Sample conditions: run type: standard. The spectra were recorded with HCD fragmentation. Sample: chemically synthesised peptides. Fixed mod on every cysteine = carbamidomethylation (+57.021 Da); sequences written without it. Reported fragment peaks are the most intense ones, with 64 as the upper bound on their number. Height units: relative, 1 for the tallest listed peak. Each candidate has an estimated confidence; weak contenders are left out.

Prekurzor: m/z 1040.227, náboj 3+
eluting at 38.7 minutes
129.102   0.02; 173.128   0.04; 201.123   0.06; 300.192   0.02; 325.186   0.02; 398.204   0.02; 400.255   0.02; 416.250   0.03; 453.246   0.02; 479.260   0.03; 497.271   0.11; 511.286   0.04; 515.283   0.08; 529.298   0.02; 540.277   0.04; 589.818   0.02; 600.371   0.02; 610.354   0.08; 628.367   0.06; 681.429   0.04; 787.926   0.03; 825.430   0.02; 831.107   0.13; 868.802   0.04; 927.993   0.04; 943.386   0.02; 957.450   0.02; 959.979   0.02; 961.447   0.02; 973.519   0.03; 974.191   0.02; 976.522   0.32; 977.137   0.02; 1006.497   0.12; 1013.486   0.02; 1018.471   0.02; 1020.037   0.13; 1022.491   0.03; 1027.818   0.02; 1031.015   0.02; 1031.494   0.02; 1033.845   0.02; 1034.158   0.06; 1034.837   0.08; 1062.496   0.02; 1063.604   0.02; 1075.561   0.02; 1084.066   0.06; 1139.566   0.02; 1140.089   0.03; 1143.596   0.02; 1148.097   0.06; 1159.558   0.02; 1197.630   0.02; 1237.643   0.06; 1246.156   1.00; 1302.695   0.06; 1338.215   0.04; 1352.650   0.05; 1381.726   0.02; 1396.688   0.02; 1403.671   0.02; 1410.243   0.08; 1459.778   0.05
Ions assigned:
1063.604 → y9
589.818 → y10++
927.993 → y17++
976.522 → y18++
1020.037 → y19++
1084.066 → y20++
1148.097 → y21++
1197.630 → y22++
1246.156 → y23++
1302.695 → y24++
1338.215 → y25++
1381.726 → y26++
1410.243 → y27++
1459.778 → y28++
973.519 → y28+++
201.123 → b2
300.192 → b3
515.283 → b6
628.367 → b7
1075.561 → y20-NH3++
1237.643 → y23-NH3++
497.271 → b6-H2O
610.354 → b7-H2O
173.128 → a2
600.371 → a7
325.186 → int(PVQ)
453.246 → int(PVQQ)
540.277 → int(PVQQS)
Likeliest peptide: TVVGSAIPVQQSPPPSPAQVDTLQARYVGR
Probability correct: 0.90
Formula: C137H224N40O43 | Measured neutral mass: 3117.659 Da